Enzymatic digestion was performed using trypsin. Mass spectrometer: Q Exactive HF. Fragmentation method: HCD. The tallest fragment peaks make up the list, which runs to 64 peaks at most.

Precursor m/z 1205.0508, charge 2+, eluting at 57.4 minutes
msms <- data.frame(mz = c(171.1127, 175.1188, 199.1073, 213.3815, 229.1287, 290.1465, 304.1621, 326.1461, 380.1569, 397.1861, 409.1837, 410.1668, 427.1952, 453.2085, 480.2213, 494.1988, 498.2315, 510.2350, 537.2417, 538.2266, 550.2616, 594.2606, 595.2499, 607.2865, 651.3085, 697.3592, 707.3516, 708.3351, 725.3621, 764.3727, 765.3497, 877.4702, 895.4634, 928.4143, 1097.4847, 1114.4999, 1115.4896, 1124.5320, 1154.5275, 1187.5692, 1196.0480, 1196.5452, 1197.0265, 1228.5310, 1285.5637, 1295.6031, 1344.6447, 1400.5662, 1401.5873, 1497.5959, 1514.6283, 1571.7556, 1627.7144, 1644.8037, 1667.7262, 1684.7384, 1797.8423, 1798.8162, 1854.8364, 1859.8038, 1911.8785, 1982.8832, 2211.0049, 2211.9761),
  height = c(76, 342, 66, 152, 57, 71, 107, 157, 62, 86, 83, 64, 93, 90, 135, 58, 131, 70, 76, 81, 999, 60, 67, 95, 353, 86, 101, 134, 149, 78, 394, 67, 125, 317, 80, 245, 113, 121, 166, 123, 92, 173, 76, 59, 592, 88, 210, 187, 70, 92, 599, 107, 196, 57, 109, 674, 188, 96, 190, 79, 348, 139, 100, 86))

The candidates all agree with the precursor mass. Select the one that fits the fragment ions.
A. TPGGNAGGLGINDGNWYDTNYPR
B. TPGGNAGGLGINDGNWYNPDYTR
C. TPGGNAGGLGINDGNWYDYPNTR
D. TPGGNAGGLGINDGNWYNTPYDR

The answer is TPGGNAGGLGINDGNWYNTPYDR, option D.

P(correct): 0.99
Fragment matches: [(171.1127, "a2"), (175.1188, "y1"), (199.1073, "b2"), (290.1465, "y2"), (326.1461, "PGGN internal"), (397.1861, "PGGNA internal"), (409.1837, "b5-H2O"), (410.1668, "b5-NH3"), (427.1952, "b5"), (453.2085, "y3"), (480.2213, "b6-H2O"), (498.2315, "b6"), (537.2417, "b7-H2O"), (538.2266, "b7-NH3"), (550.2616, "y4"), (594.2606, "b8-H2O"), (595.2499, "b8-NH3"), (651.3085, "y5"), (697.3592, "a9"), (707.3516, "b9-H2O"), (708.3351, "b9-NH3"), (725.3621, "b9"), (764.3727, "b10-H2O"), (765.3497, "y6"), (895.4634, "b11"), (928.4143, "y7"), (1097.4847, "y8-NH3"), (1114.4999, "y8"), (1124.5320, "b13"), (1154.5275, "y22^2+"), (1196.0480, "p-H2O^2+"), (1196.5452, "p-NH3^2+"), (1228.5310, "y9"), (1285.5637, "y10"), (1295.6031, "b15"), (1400.5662, "y11"), (1497.5959, "y12-NH3"), (1514.6283, "y12"), (1627.7144, "y13"), (1667.7262, "y14-NH3"), (1684.7384, "y14"), (1797.8423, "y15"), (1854.8364, "y16"), (1859.8038, "b19"), (1911.8785, "y17"), (1982.8832, "y18"), (2211.0049, "y21")]